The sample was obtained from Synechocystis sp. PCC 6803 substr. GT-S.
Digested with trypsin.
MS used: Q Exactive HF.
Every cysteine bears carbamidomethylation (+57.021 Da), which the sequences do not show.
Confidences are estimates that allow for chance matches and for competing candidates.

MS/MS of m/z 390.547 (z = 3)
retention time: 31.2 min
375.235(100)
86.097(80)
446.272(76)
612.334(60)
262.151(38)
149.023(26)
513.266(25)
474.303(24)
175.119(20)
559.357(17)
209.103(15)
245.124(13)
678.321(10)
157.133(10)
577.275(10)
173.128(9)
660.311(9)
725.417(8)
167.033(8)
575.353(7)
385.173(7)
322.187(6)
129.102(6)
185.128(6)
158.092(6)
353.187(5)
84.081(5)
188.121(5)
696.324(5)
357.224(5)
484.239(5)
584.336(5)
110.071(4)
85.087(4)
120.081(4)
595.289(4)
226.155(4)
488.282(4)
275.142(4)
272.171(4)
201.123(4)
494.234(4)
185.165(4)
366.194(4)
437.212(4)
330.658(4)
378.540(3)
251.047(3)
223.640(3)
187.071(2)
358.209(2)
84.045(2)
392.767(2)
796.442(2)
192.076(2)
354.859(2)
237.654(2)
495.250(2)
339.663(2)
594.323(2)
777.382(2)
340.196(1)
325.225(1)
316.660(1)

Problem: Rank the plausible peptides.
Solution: AHLDGTTVLSR (confidence 99%)

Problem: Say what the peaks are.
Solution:
- 375.235: y3
- 86.097: imm(L/I)
- 262.151: y2
- 474.303: y4
- 175.119: y1
- 209.103: b2
- 245.124: y2-NH3
- 678.321: b7-H2O
- 577.275: b6-H2O
- 173.128: internal TV-CO
- 575.353: y5
- 322.187: b3
- 158.092: y1-NH3
- 188.121: y3 2+
- 696.324: b7
- 357.224: y3-H2O
- 110.071: imm(H)
- 595.289: b6
- 201.123: internal TV
- 494.234: b5
- 437.212: b4
- 358.209: y3-NH3
- 237.654: y4 2+
- 339.663: b7-H2O 2+
- 777.382: b8-H2O

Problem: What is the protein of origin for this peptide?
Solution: ATP synthase subunit beta (atpD, P26527), residues 334 to 344.